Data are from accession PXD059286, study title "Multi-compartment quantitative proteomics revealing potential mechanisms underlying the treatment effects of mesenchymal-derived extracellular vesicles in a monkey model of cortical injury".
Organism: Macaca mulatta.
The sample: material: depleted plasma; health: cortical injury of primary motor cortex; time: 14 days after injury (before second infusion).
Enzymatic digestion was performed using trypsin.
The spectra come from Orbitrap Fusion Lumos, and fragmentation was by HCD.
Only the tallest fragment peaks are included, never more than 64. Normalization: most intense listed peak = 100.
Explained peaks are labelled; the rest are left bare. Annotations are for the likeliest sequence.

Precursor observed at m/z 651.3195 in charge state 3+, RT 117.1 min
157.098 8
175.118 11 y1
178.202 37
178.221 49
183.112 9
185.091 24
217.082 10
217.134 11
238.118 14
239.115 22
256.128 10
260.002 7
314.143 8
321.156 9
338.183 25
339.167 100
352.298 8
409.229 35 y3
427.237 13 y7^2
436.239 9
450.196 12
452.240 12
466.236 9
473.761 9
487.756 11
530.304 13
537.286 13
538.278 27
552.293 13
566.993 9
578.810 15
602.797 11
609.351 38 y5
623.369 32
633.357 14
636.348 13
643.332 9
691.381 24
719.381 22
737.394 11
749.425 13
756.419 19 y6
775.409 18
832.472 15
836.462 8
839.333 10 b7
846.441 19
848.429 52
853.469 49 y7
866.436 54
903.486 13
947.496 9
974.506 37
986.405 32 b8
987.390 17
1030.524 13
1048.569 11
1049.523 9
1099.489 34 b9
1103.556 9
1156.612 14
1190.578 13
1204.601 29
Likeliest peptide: [Glu->pyro-Glu]-EPQDSYHFLPFSLPHR (prob. 30%)